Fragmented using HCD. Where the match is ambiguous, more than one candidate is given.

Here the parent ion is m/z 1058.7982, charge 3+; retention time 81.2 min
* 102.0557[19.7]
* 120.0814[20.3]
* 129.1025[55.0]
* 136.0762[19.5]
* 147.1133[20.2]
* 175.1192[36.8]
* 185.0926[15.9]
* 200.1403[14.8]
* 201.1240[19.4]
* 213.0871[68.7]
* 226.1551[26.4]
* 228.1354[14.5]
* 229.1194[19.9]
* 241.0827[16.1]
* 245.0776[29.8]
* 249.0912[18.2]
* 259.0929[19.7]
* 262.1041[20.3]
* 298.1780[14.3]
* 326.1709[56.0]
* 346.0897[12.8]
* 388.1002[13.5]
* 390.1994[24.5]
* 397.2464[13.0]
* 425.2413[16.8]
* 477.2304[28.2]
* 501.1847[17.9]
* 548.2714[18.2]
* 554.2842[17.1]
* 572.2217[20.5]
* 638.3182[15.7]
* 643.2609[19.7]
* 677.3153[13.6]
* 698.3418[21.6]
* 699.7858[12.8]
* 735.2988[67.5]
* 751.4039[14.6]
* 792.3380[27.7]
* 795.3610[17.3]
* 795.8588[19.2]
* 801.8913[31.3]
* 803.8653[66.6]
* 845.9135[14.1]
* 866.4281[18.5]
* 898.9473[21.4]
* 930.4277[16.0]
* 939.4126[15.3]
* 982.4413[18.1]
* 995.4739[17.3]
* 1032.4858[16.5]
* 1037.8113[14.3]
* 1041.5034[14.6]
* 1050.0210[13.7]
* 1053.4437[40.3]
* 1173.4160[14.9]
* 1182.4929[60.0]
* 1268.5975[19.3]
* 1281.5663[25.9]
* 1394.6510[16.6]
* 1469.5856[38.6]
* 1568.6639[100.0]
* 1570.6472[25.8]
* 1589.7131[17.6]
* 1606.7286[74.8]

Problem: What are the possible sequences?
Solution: APKPEDIDEEDDDVPDLVENFDEASKNE
Chance of being right: 99%

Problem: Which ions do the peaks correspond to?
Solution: E immonium 102.06 | F immonium 120.08 | internal PD-CO 185.09 | internal DI-CO 201.12 | internal PD 213.09 | internal PK 226.16 | internal DI 229.12 | internal EE-H2O 241.08 | y2-NH3 245.08 | internal EE 259.09 | y2 262.10 | internal PDL 326.17 | internal DDD 346.09 | y3 390.20 | internal VPDL 425.24 | y4 477.23 | y5 548.27 | internal PDLVE 554.28 | b6 638.32 | y6 677.32 | b13++ 735.30 | b7 751.40 | y7 792.34 | y14-NH3++ 795.36 | y14-NH3++ isotope 795.86 | y14++ 803.87 | b8 866.43 | y8 939.41 | b9 995.47 | y9 1053.44 | y10 1182.49 | y11 1281.57 | y12 1394.65 | b13 1469.59 | b14 1568.66 | y14-NH3 1589.71 | y14 1606.73

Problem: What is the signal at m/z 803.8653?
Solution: The peak at m/z 803.8653 comes from y14++, that is, the last 14 residues (PDLVENFDEASKNE), charge 2+.

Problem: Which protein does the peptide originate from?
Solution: Transcription factor BTF3 homolog 4 (BTF3L4, Q96K17), residues 129 to 156.

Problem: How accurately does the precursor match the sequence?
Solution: The calculated m/z is 1058.7968, so the error is +1.4 ppm.

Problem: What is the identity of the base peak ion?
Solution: The ion at m/z 1568.6639 is b14, corresponding to the first 14 residues (APKPEDIDEEDDDV), charge 1+.